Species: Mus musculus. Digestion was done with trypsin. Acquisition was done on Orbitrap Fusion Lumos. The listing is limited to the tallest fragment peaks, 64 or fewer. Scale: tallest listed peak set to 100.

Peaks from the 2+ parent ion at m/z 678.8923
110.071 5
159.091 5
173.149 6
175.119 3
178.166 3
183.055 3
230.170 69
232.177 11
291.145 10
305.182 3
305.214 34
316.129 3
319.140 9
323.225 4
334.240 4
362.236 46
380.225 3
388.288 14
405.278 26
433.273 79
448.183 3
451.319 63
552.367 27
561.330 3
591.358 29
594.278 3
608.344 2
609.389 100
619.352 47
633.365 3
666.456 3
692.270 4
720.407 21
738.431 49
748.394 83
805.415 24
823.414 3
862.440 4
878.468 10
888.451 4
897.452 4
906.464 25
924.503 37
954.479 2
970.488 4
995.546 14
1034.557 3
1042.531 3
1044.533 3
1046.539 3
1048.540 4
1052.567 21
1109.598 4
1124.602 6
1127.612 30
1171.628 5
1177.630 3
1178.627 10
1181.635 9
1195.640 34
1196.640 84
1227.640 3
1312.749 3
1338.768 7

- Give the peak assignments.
  451.319 = y1 +K(+304.21) | 552.367 = y2 +T | 609.389 = y3 +G | 738.431 = y4 +E | 924.503 = y5 +W | 995.546 = y6 +A | 362.236 = b1 +(+304.21)-G | 433.273 = b2 +A | 619.352 = b3 +W | 748.394 = b4 +E | 805.415 = b5 +G | 906.464 = b6 +T | 888.451 = b6-H2O | 334.240 = a1 | 405.278 = a2 | 591.358 = a3 | 878.468 = a6 | 316.129 = internal-WE | 159.091 = Imm-W | 305.214 = cleaved tag

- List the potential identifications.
  (+304.21)-GAWEGTK(+304.21)
Confidence: 0.99

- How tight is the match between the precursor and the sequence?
  Against the calculated m/z of 678.8920, the error is +0.4 ppm.

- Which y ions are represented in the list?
  y1, y2, y3, y4, y5 and y6.